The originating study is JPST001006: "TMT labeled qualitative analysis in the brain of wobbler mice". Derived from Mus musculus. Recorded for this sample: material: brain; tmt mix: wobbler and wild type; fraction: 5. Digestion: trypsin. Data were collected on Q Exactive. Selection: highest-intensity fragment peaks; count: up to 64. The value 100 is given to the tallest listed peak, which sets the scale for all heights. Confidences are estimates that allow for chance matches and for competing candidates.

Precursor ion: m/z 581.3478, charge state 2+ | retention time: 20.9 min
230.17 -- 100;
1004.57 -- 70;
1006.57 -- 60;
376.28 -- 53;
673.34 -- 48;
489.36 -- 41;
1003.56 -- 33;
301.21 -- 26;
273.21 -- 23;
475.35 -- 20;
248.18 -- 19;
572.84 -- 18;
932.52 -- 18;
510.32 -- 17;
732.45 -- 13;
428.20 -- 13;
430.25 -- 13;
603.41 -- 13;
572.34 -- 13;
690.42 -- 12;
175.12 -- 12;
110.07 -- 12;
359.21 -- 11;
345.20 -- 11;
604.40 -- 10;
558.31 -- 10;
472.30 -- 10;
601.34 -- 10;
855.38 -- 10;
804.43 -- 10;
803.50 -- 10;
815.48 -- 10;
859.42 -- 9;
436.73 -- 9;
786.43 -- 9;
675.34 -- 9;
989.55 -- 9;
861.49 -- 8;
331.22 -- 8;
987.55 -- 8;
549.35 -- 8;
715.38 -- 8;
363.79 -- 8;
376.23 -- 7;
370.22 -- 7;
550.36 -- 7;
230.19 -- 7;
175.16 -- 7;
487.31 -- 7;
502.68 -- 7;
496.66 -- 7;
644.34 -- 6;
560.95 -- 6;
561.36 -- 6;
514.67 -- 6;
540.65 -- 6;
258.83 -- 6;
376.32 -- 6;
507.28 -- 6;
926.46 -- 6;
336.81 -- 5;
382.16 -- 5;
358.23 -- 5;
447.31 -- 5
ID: (tmt)-AEDVAAK(tmt) - leaning, 70%
Measured neutral mass: 1160.681 Da
Assignments: 230.17 is tag ion | 376.28 is y1 | 301.21 is b1 | 273.21 is a1 | 572.84 is prec-NH3++ | 732.45 is y5 | 430.25 is b2 | 572.34 is prec-H2O++ | 786.43 is b6 | 861.49 is y6 | 715.38 is b5 | 644.34 is b4 | 447.31 is y2